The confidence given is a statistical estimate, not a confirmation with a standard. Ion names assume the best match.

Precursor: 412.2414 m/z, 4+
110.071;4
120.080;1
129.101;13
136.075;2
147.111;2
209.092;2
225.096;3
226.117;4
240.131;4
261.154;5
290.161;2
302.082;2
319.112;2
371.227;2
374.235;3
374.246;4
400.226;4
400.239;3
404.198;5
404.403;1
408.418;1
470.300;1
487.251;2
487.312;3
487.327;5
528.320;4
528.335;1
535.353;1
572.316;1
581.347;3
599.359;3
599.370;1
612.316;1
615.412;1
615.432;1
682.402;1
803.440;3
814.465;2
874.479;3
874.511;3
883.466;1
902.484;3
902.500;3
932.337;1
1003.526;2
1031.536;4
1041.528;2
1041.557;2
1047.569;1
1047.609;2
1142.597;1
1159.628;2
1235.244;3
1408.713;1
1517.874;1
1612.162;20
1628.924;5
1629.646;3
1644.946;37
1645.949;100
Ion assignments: y1 = 147.111 | y2 = 261.154 | y3 = 374.235 | y4 = 487.327 | y5 = 615.412 | y9 = 1047.569 | b3 = 400.226 | b4 = 528.320 | b5 = 599.359 | b7 = 803.440 | b8 = 902.484 | b9 = 1031.536 | b10 = 1159.628 | y1-H2O = 129.101 | y4-NH3 = 470.300 | b5-H2O = 581.347 | b6-H2O = 682.402 | b10-NH3 = 1142.597 | a8 = 874.479 | a9 = 1003.526 | parent = 1645.949
Assignment: RKDKATCVEKILNK (99%)
Theoretical neutral mass: 1644.9345 Da | Precursor error: +1.2 ppm | Explained intensity: 54% | Bond coverage: 10 of 13 | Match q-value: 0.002 | Protein's organism: Bos taurus | Neutral mass: 1644.936 Da | Stretches of unproven order: R1-D3, T6-C7

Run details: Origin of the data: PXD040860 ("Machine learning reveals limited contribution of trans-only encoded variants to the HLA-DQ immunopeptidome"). The sample derives from Homo sapiens. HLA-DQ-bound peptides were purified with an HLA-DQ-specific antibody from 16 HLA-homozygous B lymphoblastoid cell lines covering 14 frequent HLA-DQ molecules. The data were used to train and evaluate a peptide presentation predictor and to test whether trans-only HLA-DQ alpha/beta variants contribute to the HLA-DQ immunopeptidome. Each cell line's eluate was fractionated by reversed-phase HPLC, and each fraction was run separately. The sample: run type: fraction series; strain: IHW09075; material: HLA-homozygous B lymphoblastoid cells; medium: RPMI with 15% fetal bovine serum and sodium pyruvate; extract: HLA-DQ-bound peptides (SPVL3 antibody affinity eluate); fraction: RP-HPLC fraction 18. No digest: the peptides were measured without adding a protease. Source instrument: TripleTOF 5600.